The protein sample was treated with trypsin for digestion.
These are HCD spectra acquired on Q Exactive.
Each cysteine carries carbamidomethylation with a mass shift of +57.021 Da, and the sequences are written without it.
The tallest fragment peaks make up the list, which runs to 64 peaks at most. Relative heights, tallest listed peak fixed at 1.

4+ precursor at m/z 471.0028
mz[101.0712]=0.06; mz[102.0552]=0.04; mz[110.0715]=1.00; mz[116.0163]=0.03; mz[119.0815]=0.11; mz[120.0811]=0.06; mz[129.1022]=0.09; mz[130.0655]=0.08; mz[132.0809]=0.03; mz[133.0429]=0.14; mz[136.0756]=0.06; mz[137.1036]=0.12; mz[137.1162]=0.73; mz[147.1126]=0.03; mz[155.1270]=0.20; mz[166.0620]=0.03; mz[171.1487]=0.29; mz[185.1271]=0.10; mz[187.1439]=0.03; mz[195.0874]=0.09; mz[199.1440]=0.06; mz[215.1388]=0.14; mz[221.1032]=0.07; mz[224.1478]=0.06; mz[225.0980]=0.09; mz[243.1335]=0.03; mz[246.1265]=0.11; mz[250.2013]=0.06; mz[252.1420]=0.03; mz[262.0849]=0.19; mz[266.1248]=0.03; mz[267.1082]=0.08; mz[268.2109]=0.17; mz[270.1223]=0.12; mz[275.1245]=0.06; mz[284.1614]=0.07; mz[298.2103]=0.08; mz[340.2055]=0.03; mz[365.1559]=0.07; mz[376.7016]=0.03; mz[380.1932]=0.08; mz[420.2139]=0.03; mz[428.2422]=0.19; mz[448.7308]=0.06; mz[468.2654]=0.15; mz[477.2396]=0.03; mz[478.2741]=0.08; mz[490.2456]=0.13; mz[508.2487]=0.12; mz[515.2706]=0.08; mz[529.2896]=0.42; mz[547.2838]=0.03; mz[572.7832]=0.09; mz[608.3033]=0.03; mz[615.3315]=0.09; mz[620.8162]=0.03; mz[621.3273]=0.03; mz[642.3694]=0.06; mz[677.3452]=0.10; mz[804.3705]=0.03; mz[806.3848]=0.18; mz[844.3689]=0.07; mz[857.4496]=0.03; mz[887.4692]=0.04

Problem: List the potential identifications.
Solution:
- IEHGALVHHSGTITCLK[Label:13C(6)15N(2)]: 99%

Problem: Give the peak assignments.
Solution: 110.0715: immonium H, 137.1162: y1-H2O, 529.2896: y4, 155.1270: y1, 428.2422: y3, 268.2109: y2, 133.0429: immonium C(cam), 215.1388: a2, 490.2456: b5-H2O, 508.2487: b5, 572.7832: y10-NH3++, 380.1932: b3, 250.2013: y2-H2O, 642.3694: y5, 102.0552: immonium E, 887.4692: y8, 243.1335: b2, 621.3273: b6, 266.1248: int(HGA), 857.4496: b8

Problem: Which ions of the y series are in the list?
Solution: y1, y2, y3, y4, y5 and y8.

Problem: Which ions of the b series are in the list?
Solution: b2, b3, b5, b6 and b8.

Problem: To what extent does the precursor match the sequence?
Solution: Since the calculated m/z is 471.0027, the error works out to +0.2 ppm.